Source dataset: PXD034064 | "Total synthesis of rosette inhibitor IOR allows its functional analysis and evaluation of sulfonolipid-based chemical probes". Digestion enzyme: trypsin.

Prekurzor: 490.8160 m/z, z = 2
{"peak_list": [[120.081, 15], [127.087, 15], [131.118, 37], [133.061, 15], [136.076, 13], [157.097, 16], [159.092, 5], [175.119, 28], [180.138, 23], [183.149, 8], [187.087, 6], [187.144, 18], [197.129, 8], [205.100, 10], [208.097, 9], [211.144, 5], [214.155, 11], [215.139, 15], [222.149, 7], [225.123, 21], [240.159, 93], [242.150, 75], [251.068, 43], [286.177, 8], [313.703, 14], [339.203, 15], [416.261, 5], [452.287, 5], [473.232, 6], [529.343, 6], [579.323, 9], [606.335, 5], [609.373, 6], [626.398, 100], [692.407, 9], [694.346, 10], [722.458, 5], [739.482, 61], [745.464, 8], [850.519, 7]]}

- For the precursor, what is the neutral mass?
  979.617 Da, found by subtracting 1.00728 from the m/z and multiplying the difference by 2.

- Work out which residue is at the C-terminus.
  R (arginine).

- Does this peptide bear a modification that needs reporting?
  No, none.

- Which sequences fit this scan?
  LQLPLQIR (prob. 98%)

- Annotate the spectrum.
  626.398 → y5
242.150 → b2
739.482 → y6
175.119 → y1
225.123 → b2-NH3
339.203 → QLP internal
313.703 → y5^2
214.155 → a2
183.149 → LP-CO internal
850.519 → y7-NH3
609.373 → y5-NH3
529.343 → y4
452.287 → b4
722.458 → y6-NH3
416.261 → y3
211.144 → LP internal

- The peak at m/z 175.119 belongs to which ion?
  m/z 175.119 corresponds to y1, i.e. the last residue (R), charge 1+.

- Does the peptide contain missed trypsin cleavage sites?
  None present.